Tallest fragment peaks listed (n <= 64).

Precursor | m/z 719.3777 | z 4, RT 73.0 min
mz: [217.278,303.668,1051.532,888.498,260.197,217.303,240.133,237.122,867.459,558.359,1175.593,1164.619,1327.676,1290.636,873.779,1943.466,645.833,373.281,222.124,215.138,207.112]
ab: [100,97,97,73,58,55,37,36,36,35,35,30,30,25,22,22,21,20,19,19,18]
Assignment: EKGPLRLNTDNTAHYISNYEGQLLK - 90%
PTMs: none | Monoisotopic mass: 2873.4672 Da | Matched intensity: 39% | Cleavages seen: 7 of 24 | Organism: Streptococcus mutans | Stretches of unproven order: E1-L5, R6-H14, S17-E20, G21-Q22, L24-K25
Fragment annotation: 240.133 b2-H2O; 260.197 y2; 373.281 y3; 558.359 y5; 1051.532 y9; 1164.619 y10; 1175.593 y20++; 1327.676 y11

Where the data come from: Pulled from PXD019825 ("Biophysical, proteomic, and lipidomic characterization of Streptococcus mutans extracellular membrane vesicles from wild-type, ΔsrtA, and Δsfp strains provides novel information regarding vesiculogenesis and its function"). In terms of species, the sample is from Streptococcus mutans serotype C. Sample details: material: cytoplasmic membrane; medium: Terleckyj defined medium; genotype: wild type. Enzyme: trypsin. MS used: Q Exactive HF.